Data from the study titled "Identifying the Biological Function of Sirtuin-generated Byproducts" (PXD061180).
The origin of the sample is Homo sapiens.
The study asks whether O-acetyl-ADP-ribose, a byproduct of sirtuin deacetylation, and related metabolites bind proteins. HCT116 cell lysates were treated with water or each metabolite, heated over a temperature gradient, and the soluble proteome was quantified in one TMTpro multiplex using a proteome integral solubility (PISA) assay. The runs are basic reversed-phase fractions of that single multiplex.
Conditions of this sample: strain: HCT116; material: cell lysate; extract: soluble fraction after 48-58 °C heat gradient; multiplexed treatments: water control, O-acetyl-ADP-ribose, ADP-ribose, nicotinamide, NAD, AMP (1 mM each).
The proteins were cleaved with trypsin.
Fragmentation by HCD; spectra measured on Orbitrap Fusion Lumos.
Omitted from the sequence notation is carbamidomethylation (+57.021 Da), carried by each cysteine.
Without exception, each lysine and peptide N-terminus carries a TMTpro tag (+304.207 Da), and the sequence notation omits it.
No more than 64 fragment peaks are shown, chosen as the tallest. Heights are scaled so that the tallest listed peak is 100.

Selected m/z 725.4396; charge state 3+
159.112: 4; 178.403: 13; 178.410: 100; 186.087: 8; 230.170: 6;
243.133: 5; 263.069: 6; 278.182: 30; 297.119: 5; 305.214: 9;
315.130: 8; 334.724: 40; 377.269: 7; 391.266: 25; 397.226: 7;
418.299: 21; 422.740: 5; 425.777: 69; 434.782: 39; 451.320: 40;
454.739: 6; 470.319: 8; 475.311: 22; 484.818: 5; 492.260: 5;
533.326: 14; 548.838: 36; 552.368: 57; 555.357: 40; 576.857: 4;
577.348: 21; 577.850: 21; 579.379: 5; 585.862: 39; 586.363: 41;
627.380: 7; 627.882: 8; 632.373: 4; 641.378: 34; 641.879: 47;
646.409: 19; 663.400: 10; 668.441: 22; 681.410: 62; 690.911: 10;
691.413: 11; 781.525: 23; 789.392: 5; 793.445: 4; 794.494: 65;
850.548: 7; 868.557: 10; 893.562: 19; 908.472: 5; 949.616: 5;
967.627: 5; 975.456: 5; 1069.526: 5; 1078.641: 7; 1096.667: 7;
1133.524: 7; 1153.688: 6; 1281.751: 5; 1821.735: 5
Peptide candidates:
1. LHLLSVEGQVIETK: 0.99
Modifications: only the fixed ones | Formula: C86[13C]14H170N20[15N]4O28 | Calculated monoisotopic mass: 2173.2967 Da | Precursor mass error: +0.1 ppm | Cleavages seen: 13 of 13 | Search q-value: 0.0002 | Organism: Homo sapiens | Neutral mass: 2173.297 Da | Stretches of unproven order: none
Identified fragments:
186.087	int GQ
243.133	int IE
278.182	b2(2+)
297.119	int EGQ-H2O
305.214	tag ion
315.130	int EGQ
334.724	b3(2+)
391.266	b4(2+)
418.299	b1
425.777	b5-H2O(2+)
434.782	b5(2+)
451.320	y1
475.311	b6-H2O(2+)
548.838	b7(2+)
552.368	y2
555.357	b2
577.348	b8(2+)
577.850	b8(2+) iso1
632.373	b9-H2O(2+)
641.378	b9(2+)
641.879	b9(2+) iso1
663.400	y3-H2O
668.441	b3
681.410	y3
690.911	b10(2+)
691.413	b10(2+) iso1
781.525	b4
794.494	y4
850.548	b5-H2O
868.557	b5
893.562	y5
949.616	b6-H2O
967.627	b6
1078.641	y7
1096.667	b7
1153.688	b8
1281.751	b9